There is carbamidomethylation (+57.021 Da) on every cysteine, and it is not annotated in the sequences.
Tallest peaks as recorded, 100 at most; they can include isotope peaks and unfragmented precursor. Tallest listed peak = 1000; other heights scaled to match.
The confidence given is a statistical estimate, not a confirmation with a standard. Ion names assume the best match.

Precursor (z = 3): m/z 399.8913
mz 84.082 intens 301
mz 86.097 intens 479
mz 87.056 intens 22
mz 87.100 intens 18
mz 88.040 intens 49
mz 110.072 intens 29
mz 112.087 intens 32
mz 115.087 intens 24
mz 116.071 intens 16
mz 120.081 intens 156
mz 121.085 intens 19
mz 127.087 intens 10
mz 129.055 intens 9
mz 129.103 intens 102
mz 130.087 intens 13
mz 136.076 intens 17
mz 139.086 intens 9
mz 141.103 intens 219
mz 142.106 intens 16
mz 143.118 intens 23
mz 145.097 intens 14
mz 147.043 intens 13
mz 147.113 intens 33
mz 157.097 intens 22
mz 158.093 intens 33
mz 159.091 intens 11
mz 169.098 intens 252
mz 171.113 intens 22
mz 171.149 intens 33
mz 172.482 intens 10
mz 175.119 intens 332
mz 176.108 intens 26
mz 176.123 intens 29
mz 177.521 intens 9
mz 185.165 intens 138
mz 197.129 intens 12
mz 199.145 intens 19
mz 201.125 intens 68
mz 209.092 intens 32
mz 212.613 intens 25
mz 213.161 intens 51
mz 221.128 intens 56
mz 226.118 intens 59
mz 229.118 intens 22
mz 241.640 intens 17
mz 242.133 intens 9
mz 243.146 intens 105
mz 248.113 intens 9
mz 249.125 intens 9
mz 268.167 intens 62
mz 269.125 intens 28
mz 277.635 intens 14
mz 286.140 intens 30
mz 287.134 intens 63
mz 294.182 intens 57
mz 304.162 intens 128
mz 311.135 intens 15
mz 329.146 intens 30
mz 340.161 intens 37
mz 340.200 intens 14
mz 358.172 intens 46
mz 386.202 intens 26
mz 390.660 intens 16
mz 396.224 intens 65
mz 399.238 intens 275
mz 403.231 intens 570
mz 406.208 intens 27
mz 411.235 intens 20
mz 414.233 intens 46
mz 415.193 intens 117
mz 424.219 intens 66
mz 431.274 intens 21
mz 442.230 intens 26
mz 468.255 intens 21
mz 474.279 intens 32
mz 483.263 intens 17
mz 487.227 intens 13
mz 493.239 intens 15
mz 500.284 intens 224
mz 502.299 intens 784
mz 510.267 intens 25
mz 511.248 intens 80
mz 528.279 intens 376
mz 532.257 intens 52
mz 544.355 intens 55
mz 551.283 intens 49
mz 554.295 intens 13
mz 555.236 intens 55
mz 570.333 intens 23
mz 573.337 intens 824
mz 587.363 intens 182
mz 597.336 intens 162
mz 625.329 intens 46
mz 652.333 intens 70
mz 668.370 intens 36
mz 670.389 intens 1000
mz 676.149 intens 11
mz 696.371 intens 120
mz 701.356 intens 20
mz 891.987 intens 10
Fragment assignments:
- 84.08: imm(K-NH3)
- 86.10: imm(L/I)
- 87.06: a1
- 87.10: imm(L/I) 13C
- 88.04: imm(D)
- 112.09: imm(R-NH3)
- 141.10: int(PA-CO)
- 142.11: int(PA-CO) 13C
- 143.12: int(GI-CO)
- 158.09: y1-NH3
- 169.10: int(PA)
- 171.11: int(GI)
- 171.15: int(VV-CO)
- 175.12: y1
- 176.12: y1 13C
- 199.15: int(VV)
- 201.13: int(VE-CO)
- 226.12: b2-NH3
- 229.12: int(VE)
- 243.15: b2
- 268.17: int(GIP)
- 286.14: int(DGI)
- 287.13: y2-NH3
- 304.16: y2
- 340.16: b3-H2O
- 358.17: b3
- 386.20: y3-NH3
- 403.23: y3
- 414.23: int(KDGI)
- 415.19: b4
- 500.28: a5
- 502.30: y4
- 510.27: b5-H2O
- 511.25: b5-NH3
- 528.28: b5
- 573.34: y5
- 597.34: a6
- 625.33: b6
- 668.37: a7
- 670.39: y6
- 696.37: b7
Proposed sequence: NKDGIPAVVER
Chance of being right: 99%
Modified residues: none; Elemental formula: C51H88N16O17; Theoretical neutral mass: 1196.6513 Da; Backbone bonds with an ion: 9 of 10; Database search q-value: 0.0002; Organism: Enterobacter cloacae; Measured neutral mass: 1196.652 Da

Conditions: The sample was obtained from Enterobacter cloacae. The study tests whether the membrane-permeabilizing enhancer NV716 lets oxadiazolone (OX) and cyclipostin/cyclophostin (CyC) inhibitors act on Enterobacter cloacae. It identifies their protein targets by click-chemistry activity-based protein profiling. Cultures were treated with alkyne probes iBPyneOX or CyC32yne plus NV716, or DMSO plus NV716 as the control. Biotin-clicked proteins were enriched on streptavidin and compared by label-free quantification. Experimental condition: strain: ATCC 23355; material: cell lysate; extract: streptavidin enrichment of click-labelled proteins. Cleaved with trypsin. The mass spectrometer used for acquisition was Q Exactive Plus. Fragment peaks have been charge-reduced to 1+ wherever their charge could be determined.